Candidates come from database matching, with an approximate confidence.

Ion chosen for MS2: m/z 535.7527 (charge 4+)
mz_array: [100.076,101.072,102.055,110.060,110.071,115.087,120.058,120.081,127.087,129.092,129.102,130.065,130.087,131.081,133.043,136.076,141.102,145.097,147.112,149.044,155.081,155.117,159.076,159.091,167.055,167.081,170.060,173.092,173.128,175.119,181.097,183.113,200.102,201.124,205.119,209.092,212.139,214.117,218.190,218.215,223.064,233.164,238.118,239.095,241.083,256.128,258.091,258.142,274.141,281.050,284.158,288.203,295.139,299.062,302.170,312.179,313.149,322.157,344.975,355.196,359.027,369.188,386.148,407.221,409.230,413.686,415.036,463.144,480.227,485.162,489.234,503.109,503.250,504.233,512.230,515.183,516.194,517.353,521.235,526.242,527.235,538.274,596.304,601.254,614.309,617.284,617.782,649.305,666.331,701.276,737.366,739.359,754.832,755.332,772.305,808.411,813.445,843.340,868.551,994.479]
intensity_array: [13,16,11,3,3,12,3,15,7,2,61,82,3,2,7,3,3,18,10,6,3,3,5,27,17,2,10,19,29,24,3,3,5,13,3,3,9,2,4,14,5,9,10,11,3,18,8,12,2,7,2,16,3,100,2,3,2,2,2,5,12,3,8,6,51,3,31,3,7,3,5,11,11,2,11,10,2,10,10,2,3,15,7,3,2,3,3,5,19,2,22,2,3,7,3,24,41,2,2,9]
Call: ATTVTGTPC(cam)QEWAAQEPHR
Match confidence: 99%
Next best: none found
Modifications: carbamidomethylation on C9
Elemental formula: C90H138N28O31S
Calculated mass: 2138.9804 Da
Explained intensity: 31%
Backbone bonds with an ion: 11 of 18
Protein: Apolipoprotein(a) (LPA, P08519)
Measured neutral mass: 2138.982 Da
Order taken from the database: A1-T2, V4-T7, P8-E11
Peak labels: 101.07 [Q immonium], 102.06 [E immonium], 110.07 [H immonium], 133.04 [C(cam) immonium], 145.10 [a2], 155.08 [b2-H2O], 159.09 [W immonium], 173.09 [b2], 175.12 [y1], 205.12 [y3^2], 256.13 [b3-H2O], 274.14 [b3], 302.17 [int TTV], 312.18 [y2], 355.20 [b4-H2O], 369.19 [y6^2], 386.15 [int PC(cam)Q], 409.23 [y3], 489.23 [y8-NH3^2], 538.27 [y4], 614.31 [b7-H2O], 617.28 [y10-H2O^2], 617.78 [y10-NH3^2], 649.31 [y5-NH3], 666.33 [y5], 701.28 [int PC(cam)QEW], 737.37 [y6], 754.83 [y12^2], 772.31 [int PC(cam)QEWA], 808.41 [y7], 994.48 [y8]

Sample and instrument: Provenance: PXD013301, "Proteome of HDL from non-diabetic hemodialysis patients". The sample is from Homo sapiens. The study characterises the protein composition of HDL particles isolated from plasma of non-diabetic hemodialysis patients and compares it with HDL from healthy potential kidney donors. Label-free quantification identifies HDL proteins that are more or less abundant in hemodialysis patients. The sample: material: HDL from plasma; clinical group: hemodialysis, non-diabetic. Cleaved with trypsin. The mass spectrometer was Q Exactive.